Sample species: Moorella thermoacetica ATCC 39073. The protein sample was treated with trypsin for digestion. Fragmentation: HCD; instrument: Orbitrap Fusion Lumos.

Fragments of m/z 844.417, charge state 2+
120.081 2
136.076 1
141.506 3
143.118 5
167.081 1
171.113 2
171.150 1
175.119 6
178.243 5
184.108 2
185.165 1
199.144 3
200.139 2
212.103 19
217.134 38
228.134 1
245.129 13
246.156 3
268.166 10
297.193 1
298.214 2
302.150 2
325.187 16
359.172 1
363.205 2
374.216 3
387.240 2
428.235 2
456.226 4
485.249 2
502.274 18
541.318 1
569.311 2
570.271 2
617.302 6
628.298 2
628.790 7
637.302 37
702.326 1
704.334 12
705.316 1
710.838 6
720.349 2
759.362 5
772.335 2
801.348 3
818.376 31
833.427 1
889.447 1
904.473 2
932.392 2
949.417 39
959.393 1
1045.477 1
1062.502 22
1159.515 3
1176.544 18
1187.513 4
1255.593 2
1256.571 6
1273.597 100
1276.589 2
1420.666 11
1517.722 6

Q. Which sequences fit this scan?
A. GLPFPNLMNSDQQAR, 0.99

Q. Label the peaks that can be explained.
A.
| m/z | ion |
|---|---|
| 175.119 | y1 |
| 246.156 | y2 |
| 374.216 | y3 |
| 502.274 | y4 |
| 617.302 | y5 |
| 704.334 | y6 |
| 818.376 | y7 |
| 949.417 | y8 |
| 1062.502 | y9 |
| 1176.544 | y10 |
| 1273.597 | y11 |
| 637.302 | y11(2+) |
| 1420.666 | y12 |
| 710.838 | y12(2+) |
| 1517.722 | y13 |
| 759.362 | y13(2+) |
| 171.113 | b2 |
| 268.166 | b3 |
| 485.249 | y4-17 |
| 801.348 | y7-17 |
| 932.392 | y8-17 |
| 1045.477 | y9-17 |
| 1159.515 | y10-17 |
| 1255.593 | y11-18 |
| 1256.571 | y11-17 |
| 628.298 | y11-18(2+) |
| 628.790 | y11-17(2+) |
| 702.326 | y12-17(2+) |
| 143.118 | a2 |
| 184.108 | internal-PN-28 |
| 200.139 | internal-NL-28 |
| 212.103 | internal-PN |
| 217.134 | internal-PF-28 |
| 228.134 | internal-NL |
| 245.129 | internal-PF |
| 325.187 | internal-PNL |
| 359.172 | internal-FPN |
| 456.226 | internal-PFPN |
| 569.311 | internal-PFPNL |
| 570.271 | internal-PNLMN |
| 120.081 | Imm-F |

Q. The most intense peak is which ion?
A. The peak at m/z 1273.597 belongs to y11, i.e. the last 11 residues (PNLMNSDQQAR), charge 1+.

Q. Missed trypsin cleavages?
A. No missed sites.

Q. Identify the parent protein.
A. Protein-arginine kinase (mcsB, Q2RM40), residues 35 to 49 (other genes whose proteins hold it: 1).